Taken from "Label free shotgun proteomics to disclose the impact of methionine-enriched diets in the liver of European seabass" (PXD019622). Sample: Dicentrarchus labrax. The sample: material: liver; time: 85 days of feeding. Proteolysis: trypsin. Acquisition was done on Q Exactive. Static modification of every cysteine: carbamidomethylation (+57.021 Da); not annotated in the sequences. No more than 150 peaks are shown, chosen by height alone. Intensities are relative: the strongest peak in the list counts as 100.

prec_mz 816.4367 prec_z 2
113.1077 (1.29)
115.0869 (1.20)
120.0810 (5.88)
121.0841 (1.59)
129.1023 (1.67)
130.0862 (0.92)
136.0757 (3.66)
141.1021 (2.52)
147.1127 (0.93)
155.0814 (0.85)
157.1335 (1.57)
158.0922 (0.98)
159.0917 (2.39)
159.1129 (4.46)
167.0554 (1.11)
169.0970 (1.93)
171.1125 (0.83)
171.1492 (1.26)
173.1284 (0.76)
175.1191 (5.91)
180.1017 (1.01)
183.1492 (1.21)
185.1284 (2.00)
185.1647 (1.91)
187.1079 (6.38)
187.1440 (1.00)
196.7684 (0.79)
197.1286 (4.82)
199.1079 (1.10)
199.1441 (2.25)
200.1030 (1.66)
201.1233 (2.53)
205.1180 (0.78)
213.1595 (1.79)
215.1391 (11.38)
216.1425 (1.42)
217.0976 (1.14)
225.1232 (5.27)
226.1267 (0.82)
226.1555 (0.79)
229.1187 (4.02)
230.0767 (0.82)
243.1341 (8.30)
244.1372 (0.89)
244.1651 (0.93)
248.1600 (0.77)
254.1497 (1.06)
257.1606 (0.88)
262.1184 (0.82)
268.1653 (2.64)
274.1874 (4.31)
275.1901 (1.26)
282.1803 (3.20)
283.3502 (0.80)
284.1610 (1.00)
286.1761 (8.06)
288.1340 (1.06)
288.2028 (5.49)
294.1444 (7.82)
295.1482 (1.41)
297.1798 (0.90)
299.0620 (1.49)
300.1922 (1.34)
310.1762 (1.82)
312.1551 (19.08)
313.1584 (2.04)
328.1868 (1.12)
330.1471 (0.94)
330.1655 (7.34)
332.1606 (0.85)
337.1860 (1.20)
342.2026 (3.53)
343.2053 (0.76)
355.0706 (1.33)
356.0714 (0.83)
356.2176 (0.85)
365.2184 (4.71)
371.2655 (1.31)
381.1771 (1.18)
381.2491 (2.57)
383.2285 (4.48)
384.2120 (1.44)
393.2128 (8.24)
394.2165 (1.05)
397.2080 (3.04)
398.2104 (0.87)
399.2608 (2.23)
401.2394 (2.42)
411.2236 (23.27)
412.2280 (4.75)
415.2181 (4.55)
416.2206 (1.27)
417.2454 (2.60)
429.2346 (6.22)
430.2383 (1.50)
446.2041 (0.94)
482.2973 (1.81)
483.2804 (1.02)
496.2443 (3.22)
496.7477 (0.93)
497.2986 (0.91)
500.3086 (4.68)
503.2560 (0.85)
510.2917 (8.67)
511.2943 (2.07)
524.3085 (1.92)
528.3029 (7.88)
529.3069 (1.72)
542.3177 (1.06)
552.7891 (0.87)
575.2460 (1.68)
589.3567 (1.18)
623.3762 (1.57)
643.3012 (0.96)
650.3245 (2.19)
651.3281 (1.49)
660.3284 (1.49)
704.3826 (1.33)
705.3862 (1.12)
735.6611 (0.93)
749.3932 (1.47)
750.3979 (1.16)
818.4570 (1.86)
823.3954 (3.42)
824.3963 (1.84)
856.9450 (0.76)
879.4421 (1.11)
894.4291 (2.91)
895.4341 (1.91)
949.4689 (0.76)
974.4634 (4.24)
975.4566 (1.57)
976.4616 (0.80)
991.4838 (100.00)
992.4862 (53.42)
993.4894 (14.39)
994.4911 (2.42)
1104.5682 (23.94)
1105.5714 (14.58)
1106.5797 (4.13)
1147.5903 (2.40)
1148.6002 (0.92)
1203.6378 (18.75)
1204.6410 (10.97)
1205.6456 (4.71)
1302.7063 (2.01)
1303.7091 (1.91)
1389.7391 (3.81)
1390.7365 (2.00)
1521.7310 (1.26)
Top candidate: ELSVVIPAYNEELR - 99%
Modifications: none | Theoretical neutral mass: 1630.8566 Da | Precursor error: +1.4 ppm | Neutral mass: 1630.859 Da
Annotated peaks: y1 at 175.1191 | y2 at 288.2028 | y3 at 417.2454 | y5 at 660.3284 | y6 at 823.3954 | y7 at 894.4291 | y8 at 991.4838 | y8²⁺ at 496.2443 | y9 at 1104.5682 | y9²⁺ at 552.7891 | y10 at 1203.6378 | y11 at 1302.7063 | y12 at 1389.7391 | b2 at 243.1341 | b3 at 330.1655 | b4 at 429.2346 | b5 at 528.3029 | y1-NH3 at 158.0922 | y5-NH3 at 643.3012 | y8-NH3 at 974.4634 | b2-H2O at 225.1232 | b3-H2O at 312.1551 | b4-H2O at 411.2236 | b5-H2O at 510.2917 | b6-H2O at 623.3762 | a2 at 215.1391 | a4 at 401.2394 | a5 at 500.3086 | internal-PA-CO at 141.1021 | internal-SV-CO at 159.1129 | internal-PA at 169.0970 | internal-VV-CO at 171.1492 | internal-LS-CO at 173.1284 | internal-VI-CO at 185.1647 | internal-SV at 187.1079 | internal-VV at 199.1441 | internal-LS at 201.1233 | internal-VI at 213.1595 | internal-SVV-H2O at 268.1653 | internal-IPA at 282.1803 | internal-SVV at 286.1761 | internal-LSV at 300.1922 | internal-PAY at 332.1606 | internal-VIPA at 381.2491 | internal-LSVV at 399.2608 | internal-PAYN at 446.2041 | internal-PAYNE at 575.2460 | immonium Y at 136.0757 | a2 M+1 at 216.1425 | b2-H2O M+1 at 226.1267 | b2 M+1 at 244.1372 | b3-H2O M+1 at 313.1584 | b4-H2O M+1 at 412.2280 | b4 M+1 at 430.2383 | y8²⁺ M+1 at 496.7477 | b5-H2O M+1 at 511.2943 | b5 M+1 at 529.3069 | y6 M+1 at 824.3963 | y7 M+1 at 895.4341 | y8 M+1 at 992.4862 | y8 M+2 at 993.4894 | y8 M+3 at 994.4911 | y9 M+1 at 1105.5714 | y9 M+2 at 1106.5797 | y10 M+1 at 1204.6410 | y10 M+2 at 1205.6456 | y11 M+1 at 1303.7091 | y12 M+1 at 1390.7365